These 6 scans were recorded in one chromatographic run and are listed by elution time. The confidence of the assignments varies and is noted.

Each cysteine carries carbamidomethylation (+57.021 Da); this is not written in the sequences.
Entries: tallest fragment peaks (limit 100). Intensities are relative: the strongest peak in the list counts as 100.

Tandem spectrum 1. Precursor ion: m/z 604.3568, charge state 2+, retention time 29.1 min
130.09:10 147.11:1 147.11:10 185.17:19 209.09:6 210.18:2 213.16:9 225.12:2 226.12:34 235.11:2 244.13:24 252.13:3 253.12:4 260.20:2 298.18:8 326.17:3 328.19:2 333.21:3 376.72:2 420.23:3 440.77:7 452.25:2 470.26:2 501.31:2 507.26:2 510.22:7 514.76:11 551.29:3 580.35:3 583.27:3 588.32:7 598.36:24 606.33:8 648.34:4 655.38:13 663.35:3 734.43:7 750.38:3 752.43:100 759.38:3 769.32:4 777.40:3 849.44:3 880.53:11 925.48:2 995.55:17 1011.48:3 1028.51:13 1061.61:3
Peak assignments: 147.11: y1 +K; 333.21: y3 +SV; 501.31: y5 +PA; 598.36: y6 +P; 655.38: y7 +G; 752.43: y8 +P; 376.72: y8(2+); 880.53: y9 +K; 440.77: y9(2+); 995.55: y10 +D; 213.16: b2 +VL; 328.19: b3 +D; 1061.61: b11; 130.09: y1-NH3; 580.35: y6-H2O; 734.43: y8-H2O; 185.17: a2; 244.13: int. DK; 252.13: int. PGP; 420.23: int. PGPPA; 452.25: int. PPASV; 507.26: int. PGPPAS
Top candidate: VLDKPGPPASVK 0.99
Calculated mass: 1206.6972 Da
Bonds covered: 8 of 11
Measured neutral mass: 1206.699 Da

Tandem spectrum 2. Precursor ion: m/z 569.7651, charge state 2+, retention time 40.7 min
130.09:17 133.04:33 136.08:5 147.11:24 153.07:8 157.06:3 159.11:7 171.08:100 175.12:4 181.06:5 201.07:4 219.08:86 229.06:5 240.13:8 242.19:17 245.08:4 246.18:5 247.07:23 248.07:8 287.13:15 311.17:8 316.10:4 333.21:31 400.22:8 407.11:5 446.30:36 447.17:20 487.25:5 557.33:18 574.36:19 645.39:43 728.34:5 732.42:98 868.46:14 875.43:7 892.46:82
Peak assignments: 147.11: y1 +K; 246.18: y2 +V; 333.21: y3 +S; 446.30: y4 +L; 574.36: y5 +Q; 645.39: y6 +A; 732.42: y7 +S; 892.46: y8 +C; 247.07: b2 +DM; 407.11: b3 +C; 130.09: y1-NH3; 557.33: y5-NH3; 875.43: y8-NH3; 229.06: b2-H2O; 219.08: a2; 248.07: int. CS; 287.13: int. SAQ; 400.22: int. SAQL; 447.17: int. CSAQ; 133.04: imm(C(cam))
Top candidate: DMCSAQLSVK 0.99
Calculated mass: 1137.5158 Da
Bonds covered: 8 of 9
Measured neutral mass: 1137.516 Da

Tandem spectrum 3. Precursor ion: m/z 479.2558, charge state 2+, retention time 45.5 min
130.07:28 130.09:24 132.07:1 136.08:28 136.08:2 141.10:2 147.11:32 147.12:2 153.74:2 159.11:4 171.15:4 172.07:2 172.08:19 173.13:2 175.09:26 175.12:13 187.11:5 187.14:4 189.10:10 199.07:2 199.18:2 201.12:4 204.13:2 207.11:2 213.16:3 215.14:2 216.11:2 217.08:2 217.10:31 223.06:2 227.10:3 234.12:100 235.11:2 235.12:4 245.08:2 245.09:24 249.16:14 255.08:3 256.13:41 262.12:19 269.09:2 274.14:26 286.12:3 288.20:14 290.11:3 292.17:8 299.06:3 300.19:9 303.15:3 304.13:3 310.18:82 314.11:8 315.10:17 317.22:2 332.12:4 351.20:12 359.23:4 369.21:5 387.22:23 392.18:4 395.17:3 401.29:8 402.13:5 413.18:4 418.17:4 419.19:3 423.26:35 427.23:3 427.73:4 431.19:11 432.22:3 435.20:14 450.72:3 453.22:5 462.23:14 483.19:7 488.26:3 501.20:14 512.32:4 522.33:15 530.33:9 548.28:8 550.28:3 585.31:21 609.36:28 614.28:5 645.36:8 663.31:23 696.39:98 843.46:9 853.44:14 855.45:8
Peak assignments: 147.11: y1 +K; 310.18: y2 +Y; 423.26: y3 +L; 522.33: y4 +V; 609.36: y5 +S; 696.39: y6 +S; 843.46: y7 +F; 262.12: b2 +NF; 130.09: y1-NH3; 292.17: y2-H2O; 245.09: b2-NH3; 332.12: b3-NH3; 418.17: b4-H2O; 234.12: a2; 159.11: int. SV-CO; 187.11: int. SV; 207.11: int. FS-CO; 213.16: int. VL; 217.10: int. FS-H2O; 235.11: int. FS; 256.13: int. SSV-H2O; 274.14: int. SSV; 300.19: int. SVL; 387.22: int. SSVL; 136.08: imm(Y)
Top candidate: NFSSVLYK 0.99
Calculated mass: 956.4967 Da
Bonds covered: 7 of 7
Measured neutral mass: 956.497 Da

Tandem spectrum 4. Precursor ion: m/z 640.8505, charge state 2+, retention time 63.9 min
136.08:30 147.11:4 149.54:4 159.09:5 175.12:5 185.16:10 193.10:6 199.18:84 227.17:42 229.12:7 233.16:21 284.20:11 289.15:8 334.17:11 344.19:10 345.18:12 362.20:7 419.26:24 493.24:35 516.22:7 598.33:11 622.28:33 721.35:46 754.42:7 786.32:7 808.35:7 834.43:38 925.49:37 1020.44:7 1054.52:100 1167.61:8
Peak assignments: 147.11: y1 +K; 362.20: y3 +QS; 493.24: y4 +M; 622.28: y5 +E; 721.35: y6 +V; 834.43: y7 +I; 1054.52: y9 +GY; 1167.61: y10 +L; 227.17: b2 +IL; 284.20: b3 +G; 344.19: y3-H2O; 345.18: y3-NH3; 199.18: a2; 229.12: int. VE; 334.17: int. LGY; 136.08: imm(Y)
Top candidate: ILGYIVEMQSK 0.99
Calculated mass: 1279.6846 Da
Bonds covered: 9 of 10
Measured neutral mass: 1279.686 Da

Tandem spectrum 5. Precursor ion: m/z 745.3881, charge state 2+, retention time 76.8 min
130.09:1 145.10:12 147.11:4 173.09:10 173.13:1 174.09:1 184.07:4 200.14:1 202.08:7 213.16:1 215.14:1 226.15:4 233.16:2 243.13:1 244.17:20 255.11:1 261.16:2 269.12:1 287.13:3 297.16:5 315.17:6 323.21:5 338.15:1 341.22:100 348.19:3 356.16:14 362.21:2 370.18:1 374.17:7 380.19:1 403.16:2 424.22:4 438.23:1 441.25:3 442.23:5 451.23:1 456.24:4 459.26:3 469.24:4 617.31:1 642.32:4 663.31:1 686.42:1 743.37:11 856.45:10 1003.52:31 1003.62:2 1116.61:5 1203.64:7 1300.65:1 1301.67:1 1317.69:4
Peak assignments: 147.11: y1 +K; 244.17: y2 +P; 341.22: y3 +P; 456.24: y4 +D; 642.32: y5 +W; 743.37: y6 +T; 856.45: y7 +L; 1003.52: y8 +F; 1116.61: y9 +I; 1203.64: y10 +S; 1317.69: y11 +N; 173.09: b2 +TA; 287.13: b3 +N; 374.17: b4 +S; 130.09: y1-NH3; 226.15: y2-H2O; 323.21: y3-H2O; 438.23: y4-H2O; 1300.65: y11-NH3; 269.12: b3-H2O; 356.16: b4-H2O; 469.24: b5-H2O; 145.10: a2; 174.09: int. NS-CO; 184.07: int. NS-H2O; 202.08: int. NS; 215.14: int. LT; 233.16: int. IF-CO; 261.16: int. IF; 297.16: int. NSI-H2O; 315.17: int. NSI; 348.19: int. SIF; 362.21: int. FLT; 403.16: int. TWD; 1301.67: y11-NH3+i
Top candidate: TANSIFLTWDPPK 0.99
Calculated mass: 1488.7613 Da
Bonds covered: 11 of 12
Measured neutral mass: 1488.762 Da

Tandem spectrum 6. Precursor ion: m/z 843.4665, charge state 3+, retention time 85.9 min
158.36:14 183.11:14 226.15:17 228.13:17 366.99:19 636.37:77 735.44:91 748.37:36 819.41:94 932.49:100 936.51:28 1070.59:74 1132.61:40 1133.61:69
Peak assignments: 748.37: y6; 819.41: y7 +A; 932.49: y8 +L; 1132.61: y10 +SI; 1070.59: b10; 226.15: int. PK; 228.13: int. VQ; 636.37: int. PKPDVV
Top candidate: FSTVPKPDVVVQVSILAETEEIK 0.60
Measured neutral mass: 2527.378 Da

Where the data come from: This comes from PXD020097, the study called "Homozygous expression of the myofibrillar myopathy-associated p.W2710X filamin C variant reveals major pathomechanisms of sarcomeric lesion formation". Sample: Mus musculus. The study examines homozygous knock-in mice carrying the myofibrillar myopathy-associated filamin C p.W2711X truncation to uncover mechanisms of sarcomeric lesion formation. Type I and type II fibers were laser-microdissected from soleus muscle of homozygous and wild-type mice and compared by label-free spectral-counting proteomics. Laser microdissection of type I and II soleus fiber sarcoplasm; formic acid lysis, reduction/alkylation, tryptic digestion; ~200 ng peptides on UltiMate 3000 nano LC coupled to Q Exactive, label-free DDA; Mascot search, spectral counting. Sample conditions: material: soleus muscle fiber sarcoplasm, laser-microdissected; extract: tryptic digest. Proteins were digested with trypsin. Analysis was carried out on Q Exactive.